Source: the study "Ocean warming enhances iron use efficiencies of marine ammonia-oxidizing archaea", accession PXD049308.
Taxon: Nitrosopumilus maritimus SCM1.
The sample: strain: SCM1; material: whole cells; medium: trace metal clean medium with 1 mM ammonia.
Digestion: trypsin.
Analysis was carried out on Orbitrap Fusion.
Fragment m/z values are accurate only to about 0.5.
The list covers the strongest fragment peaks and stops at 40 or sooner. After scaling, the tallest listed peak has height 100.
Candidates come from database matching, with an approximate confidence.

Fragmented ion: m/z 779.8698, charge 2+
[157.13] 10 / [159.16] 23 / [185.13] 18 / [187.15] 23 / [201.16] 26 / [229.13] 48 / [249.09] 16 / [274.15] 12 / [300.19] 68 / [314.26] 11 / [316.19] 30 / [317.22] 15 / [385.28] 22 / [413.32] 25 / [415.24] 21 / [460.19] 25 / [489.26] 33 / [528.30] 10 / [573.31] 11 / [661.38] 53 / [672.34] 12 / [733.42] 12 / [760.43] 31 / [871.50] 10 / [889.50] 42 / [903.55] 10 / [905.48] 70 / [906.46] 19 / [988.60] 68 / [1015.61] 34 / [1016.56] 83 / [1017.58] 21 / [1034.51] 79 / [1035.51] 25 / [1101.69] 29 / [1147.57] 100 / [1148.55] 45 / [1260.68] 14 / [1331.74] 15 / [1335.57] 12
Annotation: 489.26: y5, 903.55: y9, 1147.57: y11 +DE, 249.09: b2 +M[+15.9949]T, 201.16: y2-NH3, 300.19: y3-NH3, 1148.55: y11 iso1
Putative IDs: {"M[+15.9949]TYDESVEVATVAK": "90%"}
Chemical formula: C66H107N15O26S; Monoisotopic mass: 1557.7232 Da; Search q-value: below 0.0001; Source protein: Proteasome endopeptidase complex (Nmar_1314, A9A2H1); Residues: 99-112; Neutral mass: 1557.725 Da